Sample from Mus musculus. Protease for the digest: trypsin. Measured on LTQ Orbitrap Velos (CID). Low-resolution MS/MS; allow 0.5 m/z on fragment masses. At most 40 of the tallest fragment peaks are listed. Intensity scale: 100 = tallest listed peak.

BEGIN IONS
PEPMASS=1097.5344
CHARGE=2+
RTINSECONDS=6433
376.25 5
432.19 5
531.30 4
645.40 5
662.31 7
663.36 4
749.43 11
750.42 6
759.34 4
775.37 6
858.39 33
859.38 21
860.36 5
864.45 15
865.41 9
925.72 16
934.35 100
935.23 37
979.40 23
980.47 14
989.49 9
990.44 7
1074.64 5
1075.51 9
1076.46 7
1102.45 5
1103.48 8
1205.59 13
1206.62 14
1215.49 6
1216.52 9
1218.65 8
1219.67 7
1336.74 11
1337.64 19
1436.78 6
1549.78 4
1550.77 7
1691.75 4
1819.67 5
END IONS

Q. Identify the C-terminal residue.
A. It is lysine (K).

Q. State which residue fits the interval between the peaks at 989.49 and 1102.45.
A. The spacing of 112.96 matches leucine or isoleucine (L/I), whose residue mass is 113.08.

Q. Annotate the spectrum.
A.
m/z 376.25: y1 +K(+229.16)
m/z 749.43: y4 +NMQ
m/z 864.45: y5 +D
m/z 979.40: y6 +D
m/z 1205.59: y8 +IL
m/z 1336.74: y9 +M
m/z 1549.78: y11 +NV
m/z 775.37: y11²⁺
m/z 934.35: y14²⁺ +PGY
m/z 645.40: b5
m/z 759.34: b6 +N
m/z 858.39: b7 +V
m/z 989.49: b8 +M
m/z 1102.45: b9 +I
m/z 1215.49: b10 +L
m/z 1075.51: y7-NH3
m/z 750.42: y4 13C
m/z 859.38: b7 13C
m/z 865.41: y5 13C
m/z 980.47: y6 13C
m/z 1076.46: y7-NH3 13C

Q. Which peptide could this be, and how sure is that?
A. {"C(+125.05)VPGYNVMILDDNMQK(+229.16)": 0.99}

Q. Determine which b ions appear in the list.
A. b5, b6, b7, b8, b9 and b10.